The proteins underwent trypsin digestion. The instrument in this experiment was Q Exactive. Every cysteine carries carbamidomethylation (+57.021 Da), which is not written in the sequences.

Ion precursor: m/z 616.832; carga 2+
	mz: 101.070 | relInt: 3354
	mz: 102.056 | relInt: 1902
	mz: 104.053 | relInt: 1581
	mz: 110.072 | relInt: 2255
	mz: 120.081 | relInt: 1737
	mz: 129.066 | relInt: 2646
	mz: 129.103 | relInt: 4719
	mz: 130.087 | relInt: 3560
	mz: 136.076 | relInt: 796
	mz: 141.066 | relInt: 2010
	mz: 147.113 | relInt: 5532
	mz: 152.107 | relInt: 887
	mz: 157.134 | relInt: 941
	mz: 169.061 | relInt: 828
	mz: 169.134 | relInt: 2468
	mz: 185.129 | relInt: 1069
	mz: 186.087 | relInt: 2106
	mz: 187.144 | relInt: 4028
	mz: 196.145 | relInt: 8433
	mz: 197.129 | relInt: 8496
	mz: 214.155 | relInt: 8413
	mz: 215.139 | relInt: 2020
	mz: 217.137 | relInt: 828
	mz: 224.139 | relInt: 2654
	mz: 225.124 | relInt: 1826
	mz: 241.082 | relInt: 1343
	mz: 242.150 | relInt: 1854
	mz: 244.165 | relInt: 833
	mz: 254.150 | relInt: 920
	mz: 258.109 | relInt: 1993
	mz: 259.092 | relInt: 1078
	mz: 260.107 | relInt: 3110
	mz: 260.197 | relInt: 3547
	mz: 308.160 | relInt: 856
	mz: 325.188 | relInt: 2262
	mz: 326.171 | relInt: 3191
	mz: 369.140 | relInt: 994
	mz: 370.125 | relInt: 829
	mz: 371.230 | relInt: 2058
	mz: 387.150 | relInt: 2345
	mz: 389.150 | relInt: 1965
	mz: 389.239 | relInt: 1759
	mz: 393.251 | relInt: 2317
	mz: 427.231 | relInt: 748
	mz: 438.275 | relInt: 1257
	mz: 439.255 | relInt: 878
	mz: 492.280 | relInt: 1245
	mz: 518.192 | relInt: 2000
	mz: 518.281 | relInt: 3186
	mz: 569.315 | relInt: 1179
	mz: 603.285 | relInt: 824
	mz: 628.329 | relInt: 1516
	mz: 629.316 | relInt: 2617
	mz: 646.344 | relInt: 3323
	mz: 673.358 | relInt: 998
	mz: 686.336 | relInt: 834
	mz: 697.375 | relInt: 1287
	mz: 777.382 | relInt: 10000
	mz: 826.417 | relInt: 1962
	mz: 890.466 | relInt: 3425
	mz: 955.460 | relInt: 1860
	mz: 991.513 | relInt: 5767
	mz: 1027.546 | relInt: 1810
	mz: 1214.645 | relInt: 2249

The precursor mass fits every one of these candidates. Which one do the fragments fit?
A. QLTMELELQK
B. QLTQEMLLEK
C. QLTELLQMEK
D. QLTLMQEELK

Final answer: D, QLTLMQEELK.

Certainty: 99%
Fragment assignments:
mz,ion
101.070,a1
102.056,immonium E
104.053,immonium M
129.103,y1-H2O
130.087,y1-NH3
147.113,y1
187.144,int(LT-CO)
197.129,int(LT-H2O)
214.155,a2
215.139,int(LT)
224.139,b2-H2O
225.124,b2-NH3
241.082,int(EE-H2O)
242.150,b2
258.109,int(QE)
259.092,int(EE)
260.107,int(MQ)
260.197,y2
325.188,b3-H2O
326.171,b3-NH3
369.140,int(QEE-H2O)
371.230,y3-H2O
387.150,int(QEE)
389.150,int(MQE)
389.239,y3
438.275,b4-H2O
439.255,b4-NH3
518.192,int(MQEE)
518.281,y4
569.315,b5-H2O
628.329,y5-H2O
629.316,y5-NH3
646.344,y5
697.375,b6-H2O
777.382,y6
826.417,b7-H2O
890.466,y7
955.460,b8-H2O
991.513,y8